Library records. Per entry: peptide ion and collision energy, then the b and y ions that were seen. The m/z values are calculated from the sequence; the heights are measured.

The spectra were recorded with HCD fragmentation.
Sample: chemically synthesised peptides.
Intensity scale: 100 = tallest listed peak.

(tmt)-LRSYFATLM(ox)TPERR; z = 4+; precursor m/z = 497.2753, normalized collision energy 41
• 166.114 → 44 = y2++
• 175.119 → 100 = y1
• 230.635 → 1 = y3++
• 250.181 → 15 = b2++
• 279.161 → 45 = y4++
• 293.697 → 5 = b3++
• 329.685 → 8 = y5++
• 331.220 → 13 = y2
• 343.254 → 9 = b1
• 375.229 → 9 = b4++
• 448.763 → 21 = b5++
• 460.263 → 5 = y3
• 484.282 → 46 = b6++
• 534.806 → 78 = b7++
• 545.787 → 4 = y9++
• 557.315 → 21 = y4
• 591.348 → 29 = b8++
• 658.363 → 7 = y5
• 749.451 → 3 = b4
• 896.519 → 2 = b5
• 967.556 → 4 = b6
• 1068.604 → 9 = b7
• 1181.688 → 6 = b8

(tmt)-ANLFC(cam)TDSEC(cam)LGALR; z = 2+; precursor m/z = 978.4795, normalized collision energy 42
• 175.119 → 55 = y1
• 288.203 → 6 = y2
• 301.207 → 57 = b1
• 359.240 → 4 = y3
• 415.250 → 100 = b2
• 416.262 → 19 = y4
• 528.334 → 47 = b3
• 529.346 → 13 = y5
• 675.403 → 27 = b4
• 689.376 → 18 = y6
• 818.419 → 4 = y7
• 835.433 → 8 = b5
• 905.451 → 39 = y8
• 936.481 → 3 = b6
• 1020.478 → 4 = y9
• 1051.508 → 11 = b7
• 1121.526 → 5 = y10
• 1138.540 → 3 = b8
• 1267.583 → 4 = b9
• 1281.556 → 4 = y11
• 1427.613 → 1 = b10
• 1428.625 → 4 = y12
• 1541.709 → 1 = y13
• 1655.752 → 1 = y14

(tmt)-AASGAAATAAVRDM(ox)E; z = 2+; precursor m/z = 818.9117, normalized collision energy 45
• 148.060 → 7 = y1
• 301.207 → 100 = b1
• 372.244 → 56 = b2
• 459.276 → 28 = b3
• 516.298 → 41 = b4
• 587.335 → 83 = b5
• 614.354 → 15 = b12++
• 658.372 → 90 = b6
• 671.867 → 14 = b13++
• 729.409 → 46 = b7
• 830.457 → 27 = b8
• 901.494 → 27 = b9
• 972.531 → 25 = b10
• 1071.600 → 14 = b11

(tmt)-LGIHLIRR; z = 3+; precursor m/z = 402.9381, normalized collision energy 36
• 175.119 → 100 = y1
• 279.198 → 4 = y4++
• 325.713 → 22 = b4++
• 331.220 → 4 = y2
• 343.254 → 13 = b1
• 347.727 → 9 = y5++
• 382.255 → 4 = b5++
• 400.276 → 74 = b2
• 432.780 → 13 = y7++
• 444.304 → 9 = y3
• 513.360 → 74 = b3
• 557.388 → 9 = y4
• 650.419 → 13 = b4

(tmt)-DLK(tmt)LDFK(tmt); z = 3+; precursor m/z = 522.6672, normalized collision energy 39
• 345.197 → 16 = b1
• 376.276 → 6 = y1
• 408.273 → 5 = b3++
• 458.281 → 4 = b2
• 464.815 → 2 = b4++
• 522.329 → 69 = b5++
• 523.344 → 100 = y2
• 554.860 → 3 = y5++
• 595.863 → 2 = b6++
• 611.402 → 16 = y6++
• 638.371 → 7 = y3
• 751.455 → 6 = y4
• 1043.650 → 2 = b5

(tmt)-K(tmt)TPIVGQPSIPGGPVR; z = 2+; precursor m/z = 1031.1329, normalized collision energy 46
• 175.119 → 51 = y1
• 371.240 → 13 = y3
• 428.262 → 13 = y4
• 485.283 → 8 = y5
• 582.336 → 69 = y6
• 587.428 → 100 = b1
• 688.476 → 34 = b2
• 695.420 → 12 = y7
• 782.452 → 4 = y8
• 785.529 → 4 = b3
• 879.505 → 28 = y9
• 898.613 → 18 = b4
• 997.681 → 9 = b5
• 1007.563 → 2 = y10
• 1054.703 → 6 = b6
• 1064.585 → 13 = y11
• 1163.653 → 8 = y12
• 1182.761 → 6 = b7
• 1276.737 → 3 = y13
• 1373.790 → 13 = y14

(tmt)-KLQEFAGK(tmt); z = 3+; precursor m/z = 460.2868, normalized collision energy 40
• 236.178 → 1 = b2++
• 300.208 → 2 = b3++
• 364.729 → 3 = b4++
• 376.276 → 44 = y1
• 433.297 → 100 = y2
• 471.349 → 88 = b2
• 502.292 → 1 = b7++
• 504.334 → 71 = y3
• 599.408 → 23 = b3
• 651.403 → 20 = y4
• 728.450 → 21 = b4
• 780.445 → 9 = y5

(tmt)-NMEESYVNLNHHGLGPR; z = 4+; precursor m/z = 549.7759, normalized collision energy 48
• 175.119 → 14 = y1
• 272.172 → 4 = y2
• 318.682 → 11 = y6++
• 329.193 → 14 = y3
• 344.213 → 100 = b1
• 387.212 → 5 = y7++
• 442.277 → 8 = y4
• 475.254 → 57 = b2
• 499.299 → 56 = y5
• 557.797 → 4 = y10++
• 604.296 → 56 = b3
• 636.358 → 49 = y6
• 733.339 → 36 = b4
• 773.417 → 17 = y7
• 820.371 → 16 = b5
• 887.459 → 16 = y8
• 983.434 → 4 = b6
• 1000.544 → 5 = y9
• 1114.586 → 4 = y10

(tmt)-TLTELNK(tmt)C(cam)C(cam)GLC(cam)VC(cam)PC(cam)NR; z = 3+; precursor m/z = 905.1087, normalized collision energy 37
• 175.119 → 70 = y1
• 289.162 → 13 = y2
• 331.218 → 76 = b1
• 444.302 → 63 = b2
• 545.350 → 33 = b3
• 546.245 → 100 = y4
• 629.892 → 41 = b7++
• 674.392 → 67 = b4
• 706.276 → 64 = y5
• 709.908 → 19 = b8++
• 787.476 → 37 = b5
• 789.923 → 25 = b9++
• 805.344 → 16 = y6
• 818.434 → 51 = b10++
• 874.976 → 34 = b11++
• 901.519 → 23 = b6
• 954.991 → 57 = b12++
• 963.925 → 21 = y13++
• 965.375 → 43 = y7
• 1004.525 → 25 = b13++
• 1020.467 → 19 = y14++
• 1135.481 → 30 = y9
• 1270.104 → 15 = b17++
• 1295.511 → 20 = y10
• 1455.542 → 23 = y11

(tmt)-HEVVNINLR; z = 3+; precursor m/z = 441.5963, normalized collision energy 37
• 175.119 → 22 = y1
• 184.118 → 11 = b1++
• 248.639 → 31 = b2++
• 288.203 → 7 = y2
• 298.174 → 14 = b3++
• 347.708 → 2 = b4++
• 367.229 → 65 = b1
• 402.246 → 20 = y3
• 404.729 → 1 = b5++
• 496.272 → 100 = b2
• 515.330 → 19 = y4
• 595.340 → 37 = b3
• 629.373 → 54 = y5
• 694.409 → 6 = b4
• 728.441 → 25 = y6
• 808.451 → 5 = b5
• 827.510 → 2 = y7

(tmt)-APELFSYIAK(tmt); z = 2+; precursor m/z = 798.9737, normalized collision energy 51
• 301.207 → 100 = b1
• 376.276 → 29 = y1
• 398.260 → 11 = b2
• 447.313 → 29 = y2
• 527.303 → 60 = b3
• 560.397 → 8 = y3
• 640.387 → 22 = b4
• 723.460 → 2 = y4
• 787.455 → 8 = b5
• 810.492 → 2 = y5
• 874.487 → 4 = b6

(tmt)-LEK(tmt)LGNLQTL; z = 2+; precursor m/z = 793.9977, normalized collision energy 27
• 132.102 → 2 = y1
• 233.150 → 3 = y2
• 343.254 → 8 = b1
• 361.208 → 4 = y3
• 472.297 → 7 = b2
• 500.334 → 3 = b5++
• 557.355 → 13 = b6++
• 558.353 → 1 = y8++
• 613.897 → 28 = b7++
• 677.927 → 100 = b8++
• 728.450 → 66 = b9++
• 758.441 → 2 = y7
• 829.555 → 4 = b3
• 942.639 → 2 = b4
• 999.660 → 1 = b5
• 1113.703 → 3 = b6
• 1115.699 → 3 = y8
• 1226.787 → 4 = b7
• 1244.741 → 2 = y9